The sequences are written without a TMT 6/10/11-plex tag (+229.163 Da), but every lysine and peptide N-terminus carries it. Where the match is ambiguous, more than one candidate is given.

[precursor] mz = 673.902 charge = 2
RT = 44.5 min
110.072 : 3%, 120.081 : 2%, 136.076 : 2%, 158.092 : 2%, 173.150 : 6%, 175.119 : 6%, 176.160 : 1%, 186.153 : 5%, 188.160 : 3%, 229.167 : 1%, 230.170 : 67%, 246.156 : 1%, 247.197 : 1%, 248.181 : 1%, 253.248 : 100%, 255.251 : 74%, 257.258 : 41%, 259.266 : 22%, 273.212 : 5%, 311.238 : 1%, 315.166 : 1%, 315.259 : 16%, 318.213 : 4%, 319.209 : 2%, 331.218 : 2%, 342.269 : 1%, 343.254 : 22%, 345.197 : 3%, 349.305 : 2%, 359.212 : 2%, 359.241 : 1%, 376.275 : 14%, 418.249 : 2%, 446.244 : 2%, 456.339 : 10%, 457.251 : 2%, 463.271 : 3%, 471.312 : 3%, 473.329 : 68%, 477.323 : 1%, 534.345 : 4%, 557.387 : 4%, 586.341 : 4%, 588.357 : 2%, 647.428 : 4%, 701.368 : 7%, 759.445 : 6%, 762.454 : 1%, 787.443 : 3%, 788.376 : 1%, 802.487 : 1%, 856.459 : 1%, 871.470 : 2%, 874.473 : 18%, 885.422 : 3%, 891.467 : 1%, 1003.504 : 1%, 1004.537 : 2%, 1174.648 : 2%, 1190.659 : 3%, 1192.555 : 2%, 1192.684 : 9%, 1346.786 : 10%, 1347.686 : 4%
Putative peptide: ILTSDDPK 99%
Modifications: only the fixed ones | Chemical formula: C54[13C]8H105N11[15N]2O19 | Theoretical neutral mass: 1345.7859 Da | Intensity explained: 40% | Cleavages seen: 6 of 7 | Cleavage: one end was not made by the enzyme
Explained peaks: [(376.275, "y1"), (473.329, "y2"), (588.357, "y3"), (891.467, "y6"), (343.254, "b1"), (456.339, "b2"), (557.387, "b3"), (759.445, "b5"), (874.473, "b6"), (856.459, "b6-H2O"), (315.259, "a1"), (1346.786, "p"), (230.170, "intact tag")]

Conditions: The biological material was derived from Lathyrus oleraceus subsp. oleraceus. The sample: material: seed protein isolate. The digestion used trypsin. Run on Q Exactive.